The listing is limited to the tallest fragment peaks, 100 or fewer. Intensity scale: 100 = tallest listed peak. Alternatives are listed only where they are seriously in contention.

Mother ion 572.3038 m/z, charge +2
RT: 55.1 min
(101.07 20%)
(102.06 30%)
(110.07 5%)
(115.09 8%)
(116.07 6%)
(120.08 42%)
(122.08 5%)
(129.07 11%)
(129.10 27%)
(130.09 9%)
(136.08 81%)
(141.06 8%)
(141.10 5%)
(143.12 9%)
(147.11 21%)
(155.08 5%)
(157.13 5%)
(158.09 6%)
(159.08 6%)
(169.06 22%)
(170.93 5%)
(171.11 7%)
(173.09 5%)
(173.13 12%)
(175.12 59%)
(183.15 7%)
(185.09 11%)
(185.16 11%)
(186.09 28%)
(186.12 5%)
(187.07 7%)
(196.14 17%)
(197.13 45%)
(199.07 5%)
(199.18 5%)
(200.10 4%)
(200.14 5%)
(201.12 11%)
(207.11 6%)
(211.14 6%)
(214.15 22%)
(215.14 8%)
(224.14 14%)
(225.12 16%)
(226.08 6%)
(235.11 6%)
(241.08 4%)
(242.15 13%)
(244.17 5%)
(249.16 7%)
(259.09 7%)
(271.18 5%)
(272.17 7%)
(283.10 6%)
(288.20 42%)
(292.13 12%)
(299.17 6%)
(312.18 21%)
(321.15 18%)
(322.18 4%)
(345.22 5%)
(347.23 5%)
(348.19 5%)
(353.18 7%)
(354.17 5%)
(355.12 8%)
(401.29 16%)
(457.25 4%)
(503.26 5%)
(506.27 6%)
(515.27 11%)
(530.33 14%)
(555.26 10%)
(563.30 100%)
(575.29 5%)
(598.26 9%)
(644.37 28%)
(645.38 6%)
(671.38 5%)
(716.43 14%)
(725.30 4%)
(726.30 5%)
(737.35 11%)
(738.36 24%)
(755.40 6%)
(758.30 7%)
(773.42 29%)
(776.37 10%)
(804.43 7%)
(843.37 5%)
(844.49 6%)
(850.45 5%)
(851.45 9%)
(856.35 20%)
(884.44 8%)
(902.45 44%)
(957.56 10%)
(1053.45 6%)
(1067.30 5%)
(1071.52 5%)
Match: QLEENELLR (0.99)
PTMs: none
Molecular formula: C48H82N14O18
Calculated monoisotopic mass: 1142.5932 Da
Precursor mass error: -0.1 ppm
Backbone bonds with an ion: 7 of 8
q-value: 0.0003
Neutral mass: 1142.593 Da
Residues whose order the peaks leave open: Q1-L2
Interpreted peaks: 101.07 -> a(1), 102.06 -> imm. E, 158.09 -> y(1)-NH3, 175.12 -> y(1), 214.15 -> a(2), 224.14 -> b(2)-H2O, 225.12 -> b(2)-NH3, 242.15 -> b(2), 271.18 -> y(2)-NH3, 288.20 -> y(2), 353.18 -> b(3)-H2O, 401.29 -> y(3), 530.33 -> y(4), 563.30 -> parent-H2O^2, 644.37 -> y(5), 725.30 -> b(6)-H2O, 726.30 -> b(6)-NH3, 755.40 -> y(6)-H2O, 773.42 -> y(6), 884.44 -> y(7)-H2O, 902.45 -> y(7)

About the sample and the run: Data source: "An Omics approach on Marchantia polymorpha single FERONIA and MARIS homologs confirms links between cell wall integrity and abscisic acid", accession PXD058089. Taxon: Marchantia polymorpha. Sample details: run type: fraction series; material: thallus with rhizoids; pooled conditions: Tak-1, Tak-2, Mpfer-1, Mpmri-1; extract: strong cation exchange fractionation; fraction: SCX fraction 6. Proteins were proteolysed with trypsin. Run on Q Exactive Plus, fragmented with HCD.